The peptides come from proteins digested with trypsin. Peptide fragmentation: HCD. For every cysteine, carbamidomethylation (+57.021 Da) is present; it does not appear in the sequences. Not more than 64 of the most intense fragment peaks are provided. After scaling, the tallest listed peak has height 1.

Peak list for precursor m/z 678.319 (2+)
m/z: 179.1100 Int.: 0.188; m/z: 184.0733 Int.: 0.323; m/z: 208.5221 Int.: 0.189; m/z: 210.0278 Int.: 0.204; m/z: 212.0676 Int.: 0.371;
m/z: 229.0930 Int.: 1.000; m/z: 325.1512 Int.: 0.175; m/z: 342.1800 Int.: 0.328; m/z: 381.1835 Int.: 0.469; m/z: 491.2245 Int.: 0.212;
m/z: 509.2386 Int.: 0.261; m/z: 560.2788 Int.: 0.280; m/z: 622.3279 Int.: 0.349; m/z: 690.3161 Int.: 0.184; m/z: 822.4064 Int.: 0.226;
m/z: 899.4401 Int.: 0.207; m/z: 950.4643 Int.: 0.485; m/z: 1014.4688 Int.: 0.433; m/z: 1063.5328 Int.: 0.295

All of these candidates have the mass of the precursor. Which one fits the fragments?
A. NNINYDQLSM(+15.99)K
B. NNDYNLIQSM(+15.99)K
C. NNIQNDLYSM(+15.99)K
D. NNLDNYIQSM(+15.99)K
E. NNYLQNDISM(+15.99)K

It's D: NNLDNYIQSM(+15.99)K.

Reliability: secure, 99%
Fragment annotation: b2-NH3+ at 212.07, b2+ at 229.09, b3-NH3+ at 325.15, b3+ at 342.18, y3+ at 381.18, y4-H2O+ at 491.22, y4+ at 509.24, y5+ at 622.33, y7+ at 899.44, y8-CH4SO+ at 950.46, y8+ at 1014.47